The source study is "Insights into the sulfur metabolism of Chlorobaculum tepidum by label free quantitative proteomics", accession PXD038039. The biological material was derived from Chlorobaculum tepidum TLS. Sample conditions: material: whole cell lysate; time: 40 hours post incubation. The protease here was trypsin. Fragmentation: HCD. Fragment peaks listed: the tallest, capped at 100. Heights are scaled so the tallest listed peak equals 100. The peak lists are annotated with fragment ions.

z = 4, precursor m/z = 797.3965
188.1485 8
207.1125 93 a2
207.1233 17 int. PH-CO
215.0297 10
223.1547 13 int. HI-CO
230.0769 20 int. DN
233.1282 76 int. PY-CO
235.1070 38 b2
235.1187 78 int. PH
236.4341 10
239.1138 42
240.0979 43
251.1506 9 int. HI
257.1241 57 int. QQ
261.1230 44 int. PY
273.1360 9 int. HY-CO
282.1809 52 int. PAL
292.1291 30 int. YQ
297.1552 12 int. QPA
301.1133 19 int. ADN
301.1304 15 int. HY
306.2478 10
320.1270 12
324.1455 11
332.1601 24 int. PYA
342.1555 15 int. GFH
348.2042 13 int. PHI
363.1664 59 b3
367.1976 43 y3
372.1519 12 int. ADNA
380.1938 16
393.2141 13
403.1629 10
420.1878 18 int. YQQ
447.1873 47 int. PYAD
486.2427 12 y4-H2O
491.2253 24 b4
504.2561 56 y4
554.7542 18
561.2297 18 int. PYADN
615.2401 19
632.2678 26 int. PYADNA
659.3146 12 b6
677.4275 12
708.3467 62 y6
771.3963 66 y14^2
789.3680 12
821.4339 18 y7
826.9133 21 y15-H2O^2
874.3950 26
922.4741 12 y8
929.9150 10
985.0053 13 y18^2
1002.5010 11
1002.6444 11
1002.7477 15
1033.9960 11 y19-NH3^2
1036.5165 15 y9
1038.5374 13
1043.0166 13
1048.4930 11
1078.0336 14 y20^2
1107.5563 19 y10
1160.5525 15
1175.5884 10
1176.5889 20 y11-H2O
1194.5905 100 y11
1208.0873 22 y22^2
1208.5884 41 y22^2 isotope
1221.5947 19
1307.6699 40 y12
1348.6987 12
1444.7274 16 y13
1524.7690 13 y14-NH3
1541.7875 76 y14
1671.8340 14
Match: AYQQPALPYADNALEPHISANTIGFHYGK 99%
Mods: none | Formula: C146H212N38O43 | Bond coverage: 18 of 28 | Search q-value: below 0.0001 | Species: Chlorobaculum tepidum | Residues whose order the peaks leave open: A1-Y2, P5-A6, P8-Y9, A10-D11, N12-E15, G24-F25, Y27-K29